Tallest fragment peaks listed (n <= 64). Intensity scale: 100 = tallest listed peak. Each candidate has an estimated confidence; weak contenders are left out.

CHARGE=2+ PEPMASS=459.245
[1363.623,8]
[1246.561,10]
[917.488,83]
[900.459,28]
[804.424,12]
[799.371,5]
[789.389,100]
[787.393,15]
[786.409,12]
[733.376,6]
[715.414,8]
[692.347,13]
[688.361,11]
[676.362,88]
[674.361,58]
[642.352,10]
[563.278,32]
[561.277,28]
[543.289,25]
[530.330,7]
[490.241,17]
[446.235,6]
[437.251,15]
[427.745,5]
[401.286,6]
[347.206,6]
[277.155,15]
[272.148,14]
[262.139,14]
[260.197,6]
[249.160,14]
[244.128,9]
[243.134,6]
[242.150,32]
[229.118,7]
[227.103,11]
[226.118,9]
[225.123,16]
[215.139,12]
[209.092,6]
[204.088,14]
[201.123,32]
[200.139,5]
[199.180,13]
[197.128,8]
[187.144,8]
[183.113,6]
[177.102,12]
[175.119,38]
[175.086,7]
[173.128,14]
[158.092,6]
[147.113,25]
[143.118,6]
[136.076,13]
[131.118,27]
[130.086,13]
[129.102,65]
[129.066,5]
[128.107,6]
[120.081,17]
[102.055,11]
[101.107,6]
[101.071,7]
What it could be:
#1 KDLAWER [confident]
Mods: none
Elemental formula: C41H64N12O12
Matched intensity: 33%
Cleavages seen: 5 of 6
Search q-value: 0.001
Precursor neutral mass: 916.475 Da
Interpreted peaks: y_6 = 789.39, prec = 917.49, y_5 = 674.36, y_1 = 175.12, y_4 = 561.28, y_3 = 490.24, b_2-NH3 = 227.10, Imm-E = 102.06, b_2-H2O = 226.12, b_2 = 244.13, a_1 = 101.11, y_1-NH3 = 158.09

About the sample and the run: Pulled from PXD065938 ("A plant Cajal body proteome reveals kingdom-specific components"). Sample: Nicotiana benthamiana. Digest: trypsin. The software merged each recognised isotope cluster into one peak at charge 1.